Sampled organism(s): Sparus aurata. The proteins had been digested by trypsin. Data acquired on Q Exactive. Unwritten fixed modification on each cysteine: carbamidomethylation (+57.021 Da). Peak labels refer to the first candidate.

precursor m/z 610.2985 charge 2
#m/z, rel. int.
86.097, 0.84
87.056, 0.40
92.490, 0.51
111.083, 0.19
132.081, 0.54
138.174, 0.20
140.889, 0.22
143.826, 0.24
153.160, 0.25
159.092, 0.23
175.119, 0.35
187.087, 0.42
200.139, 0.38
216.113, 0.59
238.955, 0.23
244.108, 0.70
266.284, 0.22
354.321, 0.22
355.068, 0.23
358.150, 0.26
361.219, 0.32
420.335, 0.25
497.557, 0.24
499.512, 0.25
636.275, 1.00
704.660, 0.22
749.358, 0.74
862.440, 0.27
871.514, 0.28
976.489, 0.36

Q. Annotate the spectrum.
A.
y1	175.119
y3	361.219
y5	636.275
y6	749.358
y7	862.440
y8	976.489
b2	244.108
b3	358.150
a2	216.113
immonium L/I	86.097
immonium N	87.056
immonium W	159.092

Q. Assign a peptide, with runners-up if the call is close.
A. GWNLICDVSR (confidence 99%)

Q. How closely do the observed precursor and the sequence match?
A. The calculated m/z equals 610.2980; accordingly, the error equals +0.7 ppm.

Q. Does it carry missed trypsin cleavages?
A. No, none.